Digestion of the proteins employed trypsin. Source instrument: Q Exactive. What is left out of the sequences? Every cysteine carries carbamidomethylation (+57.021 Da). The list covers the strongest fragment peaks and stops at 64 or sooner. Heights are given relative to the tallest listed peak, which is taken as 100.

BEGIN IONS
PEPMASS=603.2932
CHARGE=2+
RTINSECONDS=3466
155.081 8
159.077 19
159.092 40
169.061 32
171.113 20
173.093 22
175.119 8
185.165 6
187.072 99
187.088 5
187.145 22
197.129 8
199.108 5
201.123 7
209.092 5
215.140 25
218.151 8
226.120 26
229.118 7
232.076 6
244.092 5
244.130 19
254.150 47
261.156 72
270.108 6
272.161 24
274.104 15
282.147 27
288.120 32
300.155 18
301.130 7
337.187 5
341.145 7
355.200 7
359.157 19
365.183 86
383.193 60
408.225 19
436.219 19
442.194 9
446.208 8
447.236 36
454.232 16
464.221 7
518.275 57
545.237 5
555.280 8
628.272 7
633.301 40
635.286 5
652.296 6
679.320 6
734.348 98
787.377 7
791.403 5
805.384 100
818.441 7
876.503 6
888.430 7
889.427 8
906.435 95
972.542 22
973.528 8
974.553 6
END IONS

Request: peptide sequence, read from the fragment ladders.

For precursor m/z 603.2932 and charge 2+: neutral mass 1204.572 Da.

Starting from water plus a proton (19.018), the y series reads from the C-terminus:
y2 261.156: +242.138 = a gap that fits E + L/I, or K + N (order open)
y3 447.236: +186.080 = W
y4 518.275: +71.039 = A
y5 633.301: +115.026 = D
y6 734.348: +101.047 = T
y7 805.384: +71.036 = A
y8 906.435: +101.051 = T
Final y -> MH+: 299.14 = a gap that fits L/I + W (order open)

We read the b series from the N-terminus, starting from a proton (1.007):
b? 187.072: +186.065 = a gap that fits W, or A + D, or E + G (order open)
b? 300.155: +113.083 = L/I

Combined: [gap 186.065]LTATDAW[gap 242.138]. These steps give only the mass of each gap. Read L as L or I.

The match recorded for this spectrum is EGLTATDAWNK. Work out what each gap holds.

EG weighs 186.064, for the gap of 186.065.
NK weighs 242.138, for the gap of 242.138.
Peptide mass: 1204.572 Da (calculated).

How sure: confident
Assigned peaks: 805.384 = y7 | 187.072 = b2 | 734.348 = y6 | 906.435 = y8 | 261.156 = y2 | 383.193 = b4-H2O | 518.275 = y4 | 159.092 = W immonium | 633.301 = y5 | 447.236 = y3 | 288.120 = int(ATD) | 169.061 = b2-H2O | 282.147 = b3-H2O | 215.140 = int(LT) | 272.161 = a3 | 173.093 = int(TA) | 187.145 = int(LT-CO) | 171.113 = int(GL) | 359.157 = int(ATDA) | 244.130 = y2-NH3 | 159.077 = a2 | 300.155 = b3 | 454.232 = b5-H2O | 889.427 = y8-H2O iso1 | 155.081 = int(TA-H2O) | 197.129 = int(LT-H2O) | 555.280 = b6-H2O | 888.430 = y8-H2O | 301.130 = int(WN) | 787.377 = y7-H2O | 270.108 = int(ATD-H2O)